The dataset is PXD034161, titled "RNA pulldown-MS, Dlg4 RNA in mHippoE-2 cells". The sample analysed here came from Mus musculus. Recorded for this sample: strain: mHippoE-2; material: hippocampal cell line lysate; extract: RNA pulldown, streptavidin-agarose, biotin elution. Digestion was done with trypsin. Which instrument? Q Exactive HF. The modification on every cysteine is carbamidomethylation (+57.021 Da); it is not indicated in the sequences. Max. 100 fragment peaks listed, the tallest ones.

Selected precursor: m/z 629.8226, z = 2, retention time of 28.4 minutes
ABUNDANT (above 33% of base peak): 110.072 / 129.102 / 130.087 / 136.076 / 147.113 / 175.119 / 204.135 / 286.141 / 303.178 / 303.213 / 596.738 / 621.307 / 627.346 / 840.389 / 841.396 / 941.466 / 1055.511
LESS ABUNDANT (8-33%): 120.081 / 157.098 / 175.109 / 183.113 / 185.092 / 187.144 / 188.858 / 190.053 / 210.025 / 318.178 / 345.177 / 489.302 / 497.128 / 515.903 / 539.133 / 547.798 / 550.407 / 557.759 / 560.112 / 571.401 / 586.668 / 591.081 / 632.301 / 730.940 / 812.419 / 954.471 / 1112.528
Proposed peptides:
1. IRLEDGQENGK (confident, 99%)
Modifications: none
Elemental formula: C51H87N17O20
Intensity explained: 39%
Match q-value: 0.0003
Species: Mus musculus
Measured neutral mass: 1257.631 Da
Order not fixed by the main ion series: I1-D5, G6-Q7
Matched peaks:
- 129.102: y1-H2O
- 130.087: y1-NH3
- 147.113: y1
- 204.135: y2
- 318.178: y3
- 621.307: p-NH3(2+)
- 627.346: b5
- 632.301: y6
- 812.419: b7
- 941.466: b8
- 1055.511: b9
- 1112.528: b10